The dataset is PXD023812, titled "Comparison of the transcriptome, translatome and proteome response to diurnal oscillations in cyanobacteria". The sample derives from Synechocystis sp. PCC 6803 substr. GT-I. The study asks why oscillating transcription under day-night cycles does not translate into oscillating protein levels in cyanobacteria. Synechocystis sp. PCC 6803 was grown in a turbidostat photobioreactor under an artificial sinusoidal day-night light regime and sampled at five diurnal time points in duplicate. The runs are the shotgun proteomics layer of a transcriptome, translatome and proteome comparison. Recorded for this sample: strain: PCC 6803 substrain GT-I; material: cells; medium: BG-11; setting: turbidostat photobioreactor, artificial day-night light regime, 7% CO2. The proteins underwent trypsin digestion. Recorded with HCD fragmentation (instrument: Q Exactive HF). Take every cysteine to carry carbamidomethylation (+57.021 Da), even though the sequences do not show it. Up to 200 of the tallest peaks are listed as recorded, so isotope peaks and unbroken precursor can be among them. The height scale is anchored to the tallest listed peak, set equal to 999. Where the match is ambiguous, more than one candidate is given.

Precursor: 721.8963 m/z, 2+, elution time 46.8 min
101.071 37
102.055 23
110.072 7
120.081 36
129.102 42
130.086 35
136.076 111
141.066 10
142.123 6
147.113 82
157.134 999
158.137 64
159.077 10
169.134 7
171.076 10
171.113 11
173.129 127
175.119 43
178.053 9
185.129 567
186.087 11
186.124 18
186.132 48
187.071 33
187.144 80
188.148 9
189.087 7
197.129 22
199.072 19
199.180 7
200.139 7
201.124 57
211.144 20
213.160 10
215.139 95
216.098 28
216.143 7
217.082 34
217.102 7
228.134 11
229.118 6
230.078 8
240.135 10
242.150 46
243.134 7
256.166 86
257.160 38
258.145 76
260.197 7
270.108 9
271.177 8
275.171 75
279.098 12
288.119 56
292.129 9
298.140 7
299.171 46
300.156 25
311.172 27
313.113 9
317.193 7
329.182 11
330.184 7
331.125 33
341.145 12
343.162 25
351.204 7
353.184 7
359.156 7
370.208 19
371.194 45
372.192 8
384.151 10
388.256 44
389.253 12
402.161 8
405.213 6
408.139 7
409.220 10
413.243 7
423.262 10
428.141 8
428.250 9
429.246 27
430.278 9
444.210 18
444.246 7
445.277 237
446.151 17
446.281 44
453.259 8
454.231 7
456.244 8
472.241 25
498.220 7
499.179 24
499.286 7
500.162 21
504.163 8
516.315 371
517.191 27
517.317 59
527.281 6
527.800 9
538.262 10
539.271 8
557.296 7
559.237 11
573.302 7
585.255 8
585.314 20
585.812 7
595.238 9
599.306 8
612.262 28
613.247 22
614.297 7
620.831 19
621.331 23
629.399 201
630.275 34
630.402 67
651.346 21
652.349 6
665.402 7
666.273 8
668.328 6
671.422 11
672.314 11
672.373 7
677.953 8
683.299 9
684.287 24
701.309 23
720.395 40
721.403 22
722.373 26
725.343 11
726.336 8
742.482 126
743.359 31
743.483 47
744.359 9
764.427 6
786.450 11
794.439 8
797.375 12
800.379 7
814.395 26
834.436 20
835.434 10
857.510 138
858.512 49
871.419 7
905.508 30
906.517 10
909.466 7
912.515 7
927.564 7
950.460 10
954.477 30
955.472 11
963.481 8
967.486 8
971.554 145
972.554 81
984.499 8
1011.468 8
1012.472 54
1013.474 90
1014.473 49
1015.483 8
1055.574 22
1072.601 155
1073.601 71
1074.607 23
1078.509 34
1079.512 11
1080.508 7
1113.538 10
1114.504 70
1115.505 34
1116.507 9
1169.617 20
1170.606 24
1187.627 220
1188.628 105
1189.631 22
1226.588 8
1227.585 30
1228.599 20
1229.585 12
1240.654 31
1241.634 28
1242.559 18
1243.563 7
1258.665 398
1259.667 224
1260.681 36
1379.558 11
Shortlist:
1) AIADTNDLIAGLQK (confident, 99%)
Modifications: none | Share of listed intensity explained: 74% | Protein match: Sll1456 protein (sll1456, P73445) | Taxon: Synechocystis sp.
Ion assignments: y1 +K 147.113; y2 +Q 275.171; y3 +L 388.256; y4 +G 445.277; y5 +A 516.315; y6 +I 629.399; y7 +L 742.482; y8 +D 857.510; y9 +N 971.554; y10 +T 1072.601; y11 +D 1187.627; y12 +A 1258.665; b2 +AI 185.129; b3 +A 256.166; b4 +D 371.194; b5 +T 472.241; b7 +ND 701.309; b8 +L 814.395; y1-H2O 129.102; y1-NH3 130.086; y2-H2O 257.160; y2-NH3 258.145; y4-NH3 428.250; y5-NH3 499.286; y10-NH3 1055.574; y10-H2O^2 527.800; y11-H2O 1169.617; y11-NH3 1170.606; y11-H2O^2 585.314; y12-H2O 1240.654; y12-NH3 1241.634; y12-H2O^2 620.831; b4-H2O 353.184; b5-H2O 454.231; b7-H2O 683.299; b7-NH3 684.287; b8-NH3 797.375; b9-H2O 909.466; a2 157.134; a5 444.246; AD-CO internal 159.077; GL internal 171.113; AD internal 187.071; DT-CO internal 189.087; DT-H2O internal 199.072; DL-CO internal 201.124; TN internal 216.098; DT internal 217.082; DL internal 229.118; ND internal 230.078; LQ internal 242.150; ADT-H2O internal 270.108; ADT internal 288.119; GLQ internal 299.171; IAD internal 300.156; DTN-H2O internal 313.113; DTN internal 331.125; NDL internal 343.162; AGLQ internal 370.208; ADTN internal 402.161; DLIA internal 413.243; TNDL internal 444.210; DTND internal 446.151; NDLI internal 456.244; imm Q 101.071; a2 isotope 158.137; b2 isotope 186.132; TN internal isotope 217.102; y4 isotope 446.281; y5 isotope 517.317; y11-H2O^2 isotope 585.812; y12-H2O^2 isotope 621.331; y6 isotope 630.402; y7 isotope 743.483; y8 isotope 858.512; y9 isotope 972.554; y10 isotope 1073.601; y10 2nd isotope 1074.607; y11 isotope 1188.628; y11 2nd isotope 1189.631; y12 isotope 1259.667; y12 2nd isotope 1260.681